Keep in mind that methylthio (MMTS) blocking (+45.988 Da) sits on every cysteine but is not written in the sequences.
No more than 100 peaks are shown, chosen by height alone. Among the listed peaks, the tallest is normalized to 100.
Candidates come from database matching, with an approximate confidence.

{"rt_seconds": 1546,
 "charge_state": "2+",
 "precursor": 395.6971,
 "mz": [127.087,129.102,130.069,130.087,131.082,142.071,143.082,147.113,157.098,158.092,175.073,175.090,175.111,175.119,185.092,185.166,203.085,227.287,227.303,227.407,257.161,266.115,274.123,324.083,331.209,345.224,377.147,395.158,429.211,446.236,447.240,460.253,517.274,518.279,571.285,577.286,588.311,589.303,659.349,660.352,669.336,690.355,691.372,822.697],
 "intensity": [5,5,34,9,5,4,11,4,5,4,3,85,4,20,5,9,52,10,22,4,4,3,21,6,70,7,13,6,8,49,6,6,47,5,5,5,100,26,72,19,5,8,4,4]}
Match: MAAAN[+0.9840]GVR
Confidence: very high, 99%
Modified residues: deamidation on N5
Intensity explained: 74%
Backbone bonds with an ion: 6 of 7
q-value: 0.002
Measured neutral mass: 789.380 Da
Marked peaks: 175.119 -> y1, 331.209 -> y3, 446.236 -> y4, 517.274 -> y5, 588.311 -> y6, 659.349 -> y7, 203.085 -> b2, 274.123 -> b3, 158.092 -> y1-NH3, 257.161 -> y2-NH3, 429.211 -> y4-NH3, 571.285 -> y6-NH3, 175.090 -> a2, 129.102 -> GV-CO internal, 143.082 -> AA internal, 157.098 -> GV internal, 447.240 -> y4 isotope, 518.279 -> y5 isotope, 660.352 -> y7 isotope

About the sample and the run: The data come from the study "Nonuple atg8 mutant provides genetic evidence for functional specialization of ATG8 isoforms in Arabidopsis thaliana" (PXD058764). Organism of origin: Arabidopsis thaliana. The protein sample was treated with trypsin for digestion. The instrument in this experiment was Orbitrap Exploris 480; ions were fragmented by HCD.